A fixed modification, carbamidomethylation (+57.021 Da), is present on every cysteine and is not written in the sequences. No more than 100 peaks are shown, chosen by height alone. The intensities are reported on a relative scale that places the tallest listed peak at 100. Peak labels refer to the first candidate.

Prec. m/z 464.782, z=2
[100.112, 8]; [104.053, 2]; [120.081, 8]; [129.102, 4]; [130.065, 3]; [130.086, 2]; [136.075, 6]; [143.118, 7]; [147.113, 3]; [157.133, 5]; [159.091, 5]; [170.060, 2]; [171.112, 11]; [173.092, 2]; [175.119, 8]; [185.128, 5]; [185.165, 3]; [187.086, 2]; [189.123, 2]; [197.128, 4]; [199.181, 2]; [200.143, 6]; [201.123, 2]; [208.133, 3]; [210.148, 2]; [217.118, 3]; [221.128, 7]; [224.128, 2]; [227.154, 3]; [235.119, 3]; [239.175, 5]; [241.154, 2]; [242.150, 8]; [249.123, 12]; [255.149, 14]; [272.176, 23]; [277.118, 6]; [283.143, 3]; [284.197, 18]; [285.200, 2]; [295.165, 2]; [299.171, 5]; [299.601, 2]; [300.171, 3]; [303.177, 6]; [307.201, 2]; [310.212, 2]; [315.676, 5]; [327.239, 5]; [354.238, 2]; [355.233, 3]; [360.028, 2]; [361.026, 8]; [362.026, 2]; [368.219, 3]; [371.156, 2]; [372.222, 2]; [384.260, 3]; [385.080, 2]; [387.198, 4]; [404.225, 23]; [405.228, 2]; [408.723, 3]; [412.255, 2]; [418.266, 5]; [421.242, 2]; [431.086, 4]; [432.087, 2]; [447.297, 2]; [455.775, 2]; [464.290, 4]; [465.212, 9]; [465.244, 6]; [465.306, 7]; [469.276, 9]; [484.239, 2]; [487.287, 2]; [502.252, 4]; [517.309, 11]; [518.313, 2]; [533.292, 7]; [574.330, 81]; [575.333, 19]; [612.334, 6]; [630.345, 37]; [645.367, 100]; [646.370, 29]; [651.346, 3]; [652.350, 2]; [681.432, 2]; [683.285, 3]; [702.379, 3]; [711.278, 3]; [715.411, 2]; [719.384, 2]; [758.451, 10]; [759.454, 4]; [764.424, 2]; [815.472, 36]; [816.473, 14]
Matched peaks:
mz,ion
175.119,y1
303.177,y3
404.225,y4
517.309,y5
574.330,y6
645.367,y7
758.451,y8
815.472,y9
171.112,b2
284.197,b3
355.233,b4
412.255,b5
387.198,y4-NH3
143.118,a2
327.239,a4
384.260,a5
455.775,precursor-H2O^2
157.133,int(IA-CO)
185.128,int(IA)
242.150,int(GIA)
299.171,int(GIAG)
285.200,b3 iso1
405.228,y4 iso1
518.313,y5 iso1
575.333,y6 iso1
646.370,y7 iso1
759.454,y8 iso1
816.473,y9 iso1
Best hit: LGIAGITGAR
Probability correct: 99%
Alternative assignments: none close
Mods: none; Elemental formula: C40H73N13O12; Monoisotopic mass: 927.5502 Da; Share of listed intensity explained: 57%; Backbone bonds with an ion: 8 of 9; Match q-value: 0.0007; Taxon: Homo sapiens; Measured neutral mass: 927.549 Da; Cleavage: one end was not made by the enzyme

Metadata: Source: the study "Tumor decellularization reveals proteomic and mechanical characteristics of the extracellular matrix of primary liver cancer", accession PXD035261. Sampled organism(s): Homo sapiens. The study characterizes the extracellular matrix of primary liver cancers (hepatocellular carcinoma and cholangiocarcinoma) by decellularizing tumor and adjacent liver tissue and profiling the matrix proteome, alongside mechanical testing. Tumor and adjacent non-tumor matrix scaffolds from patients were analyzed by label-free proteomics, some with repeat injections. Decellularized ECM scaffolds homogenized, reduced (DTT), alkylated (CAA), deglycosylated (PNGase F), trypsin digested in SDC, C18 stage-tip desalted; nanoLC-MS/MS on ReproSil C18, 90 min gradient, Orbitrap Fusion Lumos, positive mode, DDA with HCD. Enzymatic digestion was performed using trypsin. The measurements used Orbitrap Fusion Lumos as the mass spectrometer and HCD for fragmentation.